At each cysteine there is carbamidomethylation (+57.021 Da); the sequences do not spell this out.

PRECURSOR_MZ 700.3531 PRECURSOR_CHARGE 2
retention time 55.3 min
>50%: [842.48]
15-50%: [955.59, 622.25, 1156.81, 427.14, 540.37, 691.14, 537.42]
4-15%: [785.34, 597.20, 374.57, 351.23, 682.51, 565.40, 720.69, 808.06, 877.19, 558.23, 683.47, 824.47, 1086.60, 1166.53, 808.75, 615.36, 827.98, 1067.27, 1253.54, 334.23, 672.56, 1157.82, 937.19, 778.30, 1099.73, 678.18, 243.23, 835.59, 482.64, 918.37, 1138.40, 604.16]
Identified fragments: 565.40 (y5), 622.25 (y6), 785.34 (y7), 842.48 (y8), 955.59 (y9), 1086.60 (y10), 243.23 (b2), 558.23 (b5), 615.36 (b6), 778.30 (b7), 835.59 (b8), 1166.53 (b11), 1253.54 (b12), 824.47 (y8-H2O), 427.14 (b4-H2O), 540.37 (b5-H2O), 597.20 (b6-H2O), 918.37 (b9-H2O), 691.14 (p-H2O 2+)
Peptide matches: {"ELAMLGYGTMVSK": "99%"}
Modified residues: none
Formula: C61H102N14O19S2
Theoretical neutral mass: 1398.6887 Da
Share of listed intensity explained: 65%
Cleavages seen: 9 of 12
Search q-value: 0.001
Observed mass: 1398.692 Da

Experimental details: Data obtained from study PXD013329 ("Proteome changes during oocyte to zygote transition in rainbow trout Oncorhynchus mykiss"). The biological source of the sample is Oncorhynchus mykiss. Sample conditions: material: egg; extract: 1% SDS lysate, in-gel trypsin digest. Digest: trypsin. Instrument and fragmentation method: LTQ Orbitrap Elite, CID. The fragment scans are low resolution (about ±0.5 m/z).